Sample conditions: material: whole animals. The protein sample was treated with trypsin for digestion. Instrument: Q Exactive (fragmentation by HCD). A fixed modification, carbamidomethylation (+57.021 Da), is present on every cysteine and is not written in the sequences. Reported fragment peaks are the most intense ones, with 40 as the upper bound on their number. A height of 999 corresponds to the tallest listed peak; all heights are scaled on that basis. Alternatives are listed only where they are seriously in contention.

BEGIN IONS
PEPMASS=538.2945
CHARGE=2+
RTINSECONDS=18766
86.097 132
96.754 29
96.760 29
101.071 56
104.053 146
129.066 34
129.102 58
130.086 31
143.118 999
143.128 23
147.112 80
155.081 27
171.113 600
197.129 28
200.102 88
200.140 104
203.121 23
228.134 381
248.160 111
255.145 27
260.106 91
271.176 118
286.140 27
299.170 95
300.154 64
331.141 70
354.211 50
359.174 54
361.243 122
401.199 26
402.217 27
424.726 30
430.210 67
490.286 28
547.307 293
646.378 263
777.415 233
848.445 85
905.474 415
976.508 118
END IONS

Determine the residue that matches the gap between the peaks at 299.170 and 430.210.
Observed difference: 131.040. Matching residue: methionine (M). Residue mass: 131.040.

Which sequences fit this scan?
- VAGAMVGELTK	very high, 99%

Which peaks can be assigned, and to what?
- 143.118: a2
- 171.113: b2
- 905.474: y9
- 228.134: b3
- 547.307: y5
- 646.378: y6
- 777.415: y7
- 104.053: immonium M
- 86.097: immonium L/I
- 361.243: y3
- 271.176: a4
- 976.508: y10
- 248.160: y2
- 200.140: a3
- 299.170: b4
- 260.106: internal GAM
- 200.102: internal AGA
- 848.445: y8
- 147.112: y1
- 331.141: internal AGAM
- 430.210: b5
- 300.154: internal GEL
- 129.102: y1-H2O
- 101.071: internal AG-CO
- 359.174: internal GAMV
- 129.066: internal AG
- 130.086: y1-NH3
- 424.726: y8++
- 490.286: y4
- 286.140: internal VGE
- 402.217: a5
- 401.199: internal GELT

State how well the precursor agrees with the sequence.
The deviation from the calculated m/z of 538.2944 is +0.1 ppm.